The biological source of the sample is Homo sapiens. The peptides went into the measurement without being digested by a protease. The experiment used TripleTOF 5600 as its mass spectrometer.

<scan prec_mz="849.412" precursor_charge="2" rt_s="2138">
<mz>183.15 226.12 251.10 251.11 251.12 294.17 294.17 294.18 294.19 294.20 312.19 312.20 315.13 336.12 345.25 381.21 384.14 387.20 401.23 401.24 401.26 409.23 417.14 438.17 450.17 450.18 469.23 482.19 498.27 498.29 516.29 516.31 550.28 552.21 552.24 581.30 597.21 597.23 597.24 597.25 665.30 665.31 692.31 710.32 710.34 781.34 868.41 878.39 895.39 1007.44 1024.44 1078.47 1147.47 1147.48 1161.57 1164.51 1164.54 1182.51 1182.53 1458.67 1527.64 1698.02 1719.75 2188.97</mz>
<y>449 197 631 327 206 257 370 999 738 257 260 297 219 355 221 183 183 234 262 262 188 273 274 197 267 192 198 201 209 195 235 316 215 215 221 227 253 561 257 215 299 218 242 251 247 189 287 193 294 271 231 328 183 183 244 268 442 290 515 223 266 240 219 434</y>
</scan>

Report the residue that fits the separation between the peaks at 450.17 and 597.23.
Observed difference: 147.06. Matching residue: phenylalanine (F). Residue mass: 147.07.

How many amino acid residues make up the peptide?
A total of 16 residues.

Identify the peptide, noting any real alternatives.
DYGNFLANEASPLTVS
Estimated confidence: confident, 99%

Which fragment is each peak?
251.11 [a2]; 294.18 [PLT-H2O internal]; 312.19 [PLT internal]; 315.13 [ANE internal]; 336.12 [b3]; 401.24 [y4-H2O]; 450.17 [b4]; 498.29 [y5-H2O]; 516.31 [y5]; 597.23 [b5]; 692.31 [b6-H2O]; 710.32 [b6]; 781.34 [b7]; 878.39 [b8-NH3]; 895.39 [b8]; 1007.44 [b9-NH3]; 1024.44 [b9]; 1078.47 [b10-NH3]; 1164.51 [b11-H2O]; 1182.51 [b11]

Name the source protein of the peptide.
V-type proton ATPase subunit d 1 (ATP6V0D1, P61421), residues 53 to 68.